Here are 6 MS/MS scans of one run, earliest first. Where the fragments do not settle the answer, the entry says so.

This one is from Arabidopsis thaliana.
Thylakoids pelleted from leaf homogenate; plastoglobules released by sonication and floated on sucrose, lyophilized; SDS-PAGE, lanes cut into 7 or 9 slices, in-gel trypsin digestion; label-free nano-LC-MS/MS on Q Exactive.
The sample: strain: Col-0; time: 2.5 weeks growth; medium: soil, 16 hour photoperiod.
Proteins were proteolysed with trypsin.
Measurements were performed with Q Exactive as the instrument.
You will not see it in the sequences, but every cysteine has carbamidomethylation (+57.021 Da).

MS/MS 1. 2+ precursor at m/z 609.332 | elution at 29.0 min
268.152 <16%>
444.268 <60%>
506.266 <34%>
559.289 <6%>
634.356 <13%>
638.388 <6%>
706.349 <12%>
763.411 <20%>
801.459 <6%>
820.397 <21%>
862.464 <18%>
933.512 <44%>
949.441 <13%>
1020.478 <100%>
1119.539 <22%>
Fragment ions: {"933.512": "y8", "506.266": "y4", "763.411": "y6", "862.464": "y7", "634.356": "y5"}
ID: NGIAVEKPIYN
Conf.: 0.99

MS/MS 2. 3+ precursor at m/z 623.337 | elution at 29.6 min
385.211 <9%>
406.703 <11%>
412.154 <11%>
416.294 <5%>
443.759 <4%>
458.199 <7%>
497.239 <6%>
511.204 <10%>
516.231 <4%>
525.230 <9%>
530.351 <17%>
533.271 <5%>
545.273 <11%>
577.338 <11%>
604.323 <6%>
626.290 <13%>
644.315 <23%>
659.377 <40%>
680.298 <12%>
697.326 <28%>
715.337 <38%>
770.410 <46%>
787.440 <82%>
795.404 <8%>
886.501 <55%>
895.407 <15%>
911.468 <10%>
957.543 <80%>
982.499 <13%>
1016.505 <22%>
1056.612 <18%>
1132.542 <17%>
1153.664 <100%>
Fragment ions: {"1153.664": "y11", "787.440": "y7", "957.543": "y9", "886.501": "y8", "770.410": "y7-NH3", "659.377": "y6", "715.337": "b7", "697.326": "b7-H2O", "644.315": "b6", "1056.612": "y10", "626.290": "b6-H2O", "982.499": "b10", "577.338": "y11^2", "911.468": "b9", "385.211": "y7-H2O^2", "458.199": "internal QNSQ", "416.294": "y4", "516.231": "b5", "443.759": "y8^2"}
ID: VSQNSQAPVAVQENGLVK
Conf.: 0.90

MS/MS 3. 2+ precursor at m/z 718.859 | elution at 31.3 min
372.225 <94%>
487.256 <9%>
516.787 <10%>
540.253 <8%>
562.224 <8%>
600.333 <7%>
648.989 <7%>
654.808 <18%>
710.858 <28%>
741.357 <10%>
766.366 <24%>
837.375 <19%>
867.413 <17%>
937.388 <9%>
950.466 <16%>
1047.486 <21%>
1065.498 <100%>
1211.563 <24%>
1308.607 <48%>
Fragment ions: none made
ID: no peptide assigned

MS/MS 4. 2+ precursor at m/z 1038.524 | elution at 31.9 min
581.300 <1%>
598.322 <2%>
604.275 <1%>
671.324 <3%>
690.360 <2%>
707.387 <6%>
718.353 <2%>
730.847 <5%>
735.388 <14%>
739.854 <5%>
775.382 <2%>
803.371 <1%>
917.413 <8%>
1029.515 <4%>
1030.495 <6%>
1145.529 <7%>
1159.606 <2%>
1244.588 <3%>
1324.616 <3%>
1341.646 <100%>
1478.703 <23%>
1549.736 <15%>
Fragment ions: {"1341.646": "y12", "1478.703": "y13", "1549.736": "y14", "735.388": "b7", "917.413": "y8", "1145.529": "y10", "707.387": "a7", "739.854": "y13^2", "730.847": "y13-H2O^2", "1029.515": "precursor-H2O^2", "1244.588": "y11", "1324.616": "y12-NH3", "671.324": "y12^2", "598.322": "b6", "775.382": "y14^2", "1159.606": "b11", "718.353": "b7-NH3", "581.300": "b6-NH3", "604.275": "y5", "803.371": "y7"}
ID: GLENLAHPVLDNAQNDAER
Conf.: 0.90

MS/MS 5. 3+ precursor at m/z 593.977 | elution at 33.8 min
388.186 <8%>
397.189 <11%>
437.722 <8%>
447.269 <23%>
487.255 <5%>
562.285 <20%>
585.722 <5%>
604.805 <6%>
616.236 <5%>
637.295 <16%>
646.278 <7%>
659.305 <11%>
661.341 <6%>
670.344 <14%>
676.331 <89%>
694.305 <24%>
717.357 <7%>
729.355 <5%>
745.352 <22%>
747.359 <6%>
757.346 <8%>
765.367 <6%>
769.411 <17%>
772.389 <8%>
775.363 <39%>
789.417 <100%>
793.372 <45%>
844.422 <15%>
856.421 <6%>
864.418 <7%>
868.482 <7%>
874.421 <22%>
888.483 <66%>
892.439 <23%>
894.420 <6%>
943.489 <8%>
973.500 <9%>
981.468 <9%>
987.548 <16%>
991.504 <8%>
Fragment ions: {"789.417": "y8", "676.331": "y7", "888.483": "y9", "793.372": "b7", "775.363": "b7-H2O", "694.305": "b6", "892.439": "b8", "874.421": "b8-H2O", "562.285": "y6", "987.548": "y10", "659.305": "y7-NH3", "397.189": "b7^2", "973.500": "b9-H2O", "388.186": "b7-H2O^2", "991.504": "b9", "772.389": "y8-NH3", "437.722": "b8-H2O^2", "487.255": "b9-H2O^2"}
ID: KDSPLEVVVLNDSGGVK with an aluminium ion in place of three protons (+23.958 Da) (unlocalised)
Conf.: 0.40

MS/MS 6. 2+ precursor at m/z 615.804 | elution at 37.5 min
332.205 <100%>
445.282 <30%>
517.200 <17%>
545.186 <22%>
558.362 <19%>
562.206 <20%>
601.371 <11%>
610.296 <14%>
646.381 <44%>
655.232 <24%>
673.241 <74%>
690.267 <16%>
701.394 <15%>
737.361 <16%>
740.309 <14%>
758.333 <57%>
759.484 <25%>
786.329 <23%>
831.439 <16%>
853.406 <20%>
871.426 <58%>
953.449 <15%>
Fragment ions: {"673.241": "b5", "758.333": "a6", "445.282": "y4", "655.232": "b5-H2O", "786.329": "b6", "545.186": "b4", "558.362": "y5"}
ID: DLYEQLIANK + an aluminium ion in place of three protons (+23.958 Da) (site open)
Conf.: 0.40